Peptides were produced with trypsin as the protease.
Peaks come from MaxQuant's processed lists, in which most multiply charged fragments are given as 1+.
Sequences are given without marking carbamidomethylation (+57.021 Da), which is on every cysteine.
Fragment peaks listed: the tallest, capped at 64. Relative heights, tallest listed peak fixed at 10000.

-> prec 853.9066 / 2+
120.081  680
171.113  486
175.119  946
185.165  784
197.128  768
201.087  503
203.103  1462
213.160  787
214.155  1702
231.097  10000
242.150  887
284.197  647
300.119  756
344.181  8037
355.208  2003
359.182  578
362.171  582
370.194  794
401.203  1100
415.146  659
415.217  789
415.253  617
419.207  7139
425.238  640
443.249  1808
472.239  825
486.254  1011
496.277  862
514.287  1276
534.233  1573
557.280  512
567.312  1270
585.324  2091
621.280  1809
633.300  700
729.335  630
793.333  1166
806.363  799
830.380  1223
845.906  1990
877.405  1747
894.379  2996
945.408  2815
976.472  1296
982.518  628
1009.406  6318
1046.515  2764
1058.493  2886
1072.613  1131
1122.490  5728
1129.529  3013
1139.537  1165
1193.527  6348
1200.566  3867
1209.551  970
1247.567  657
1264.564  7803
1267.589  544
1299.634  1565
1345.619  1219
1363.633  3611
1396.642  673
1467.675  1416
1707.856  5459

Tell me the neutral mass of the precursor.
1705.799 Da, which is the difference m/z − 1.00728 multiplied by 2.

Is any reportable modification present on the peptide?
Affirmative: oxidation on M14.

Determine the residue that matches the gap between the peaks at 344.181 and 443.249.
The gap is 99.068, which matches valine (V), residue mass 99.068.

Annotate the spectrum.
231.097  b2
344.181  b3
1264.564  y11
419.207  y3
1193.527  y10
1009.406  y8
1122.490  y9
1200.566  y11-CH4SO
1363.633  y12
1129.529  y10-CH4SO
894.379  y7
1058.493  y9-CH4SO
945.408  y8-CH4SO
585.324  b6
355.208  y3-CH4SO
443.249  b4
534.233  y4
1299.634  y12-CH4SO
203.103  a2
514.287  b5
567.312  b6-H2O
830.380  y7-CH4SO
1345.619  y12-H2O
793.333  y6
401.203  ALDT internal
175.119  y1
242.150  VAA internal
496.277  b5-H2O
213.160  IV internal
185.165  IV-CO internal
633.300  y5
284.197  IVA internal
425.238  b4-H2O
729.335  y6-CH4SO
415.253  a4
171.113  VA internal

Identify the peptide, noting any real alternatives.
TEIVAALDTCVDPM[+15.9949]R
P(correct): 0.99

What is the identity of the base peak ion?
At m/z 231.097 the ion is b2, which denotes the first 2 residues (TE), charge 1+.